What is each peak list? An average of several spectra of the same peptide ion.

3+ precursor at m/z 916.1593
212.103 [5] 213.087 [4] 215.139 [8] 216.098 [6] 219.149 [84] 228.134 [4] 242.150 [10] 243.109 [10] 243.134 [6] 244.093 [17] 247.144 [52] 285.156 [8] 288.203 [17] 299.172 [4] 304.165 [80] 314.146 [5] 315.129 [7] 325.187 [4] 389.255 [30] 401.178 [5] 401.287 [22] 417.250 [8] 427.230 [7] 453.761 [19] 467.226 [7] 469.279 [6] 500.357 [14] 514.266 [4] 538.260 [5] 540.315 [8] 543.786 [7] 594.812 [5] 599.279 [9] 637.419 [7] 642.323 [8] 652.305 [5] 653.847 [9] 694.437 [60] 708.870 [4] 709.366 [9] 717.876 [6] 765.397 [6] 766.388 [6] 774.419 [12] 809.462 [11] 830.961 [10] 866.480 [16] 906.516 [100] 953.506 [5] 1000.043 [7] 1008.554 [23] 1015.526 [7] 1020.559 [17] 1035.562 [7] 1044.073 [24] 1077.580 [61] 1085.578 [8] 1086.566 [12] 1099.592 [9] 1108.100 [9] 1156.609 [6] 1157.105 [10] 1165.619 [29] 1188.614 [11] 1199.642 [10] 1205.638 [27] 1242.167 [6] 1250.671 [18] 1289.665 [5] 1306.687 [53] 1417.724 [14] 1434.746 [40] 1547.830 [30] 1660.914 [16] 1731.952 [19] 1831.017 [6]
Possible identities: {"FVGIN[+0.9840]QAGQVALLQTQGNPDGHVILR": "99%"}
Chemical formula: C121H196N36O37 | Theoretical neutral mass: 2745.4562 Da | Share of listed intensity explained: 91% | From protein: Phospho-2-dehydro-3-deoxyheptonate aldolase, Tyr-sensitive (aroF, P00888) | Order not fixed by the main ion series: F1-V2, G8-Q9, L25-R26
Peak annotations: 906.516 -> y8, 219.149 -> a2, 304.165 -> b3, 1077.580 -> y10, 694.437 -> y6, 1306.687 -> y12, 247.144 -> b2, 1434.746 -> y13, 389.255 -> a4, 1547.830 -> y14, 1165.619 -> y22++, 1205.638 -> y11, 1044.073 -> y20++, 1008.554 -> y19++, 401.287 -> y3, 1731.952 -> y16, 453.761 -> y8++, 1250.671 -> y24++, 288.203 -> y2, 1020.559 -> y9, 244.093 -> internal N[+0.9840]Q, 1660.914 -> y15, 866.480 -> y16++, 1417.724 -> y13-NH3, 500.357 -> y4, 1086.566 -> b11, 774.419 -> y14++, 809.462 -> y7, 1188.614 -> y11-NH3, 242.150 -> internal LQ, 1157.105 -> y22-NH3++, 830.961 -> y15++, 1199.642 -> b12, 709.366 -> y13-NH3++, 1099.592 -> y21-NH3++, 653.847 -> y12++, 1108.100 -> y21++, 285.156 -> internal GQV, 417.250 -> b4, 642.323 -> b6-H2O, 637.419 -> y5, 1000.043 -> y19-NH3++, 1035.562 -> y20-NH3++, 1015.526 -> b10, 315.129 -> internal N[+0.9840]QA, 1156.609 -> y22-H2O++, 717.876 -> y13++, 1831.017 -> y17, 216.098 -> internal N[+0.9840]Q-CO, 212.103 -> internal NP, 1289.665 -> y12-NH3, 594.812 -> y11-NH3++, 401.178 -> internal TQGN, 228.134 -> internal QV, 708.870 -> y13-H2O++, 514.266 -> b5-H2O, 213.087 -> internal PD, 299.172 -> internal QVA

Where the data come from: Biological source: Escherichia coli. Precursors were fragmented using HCD.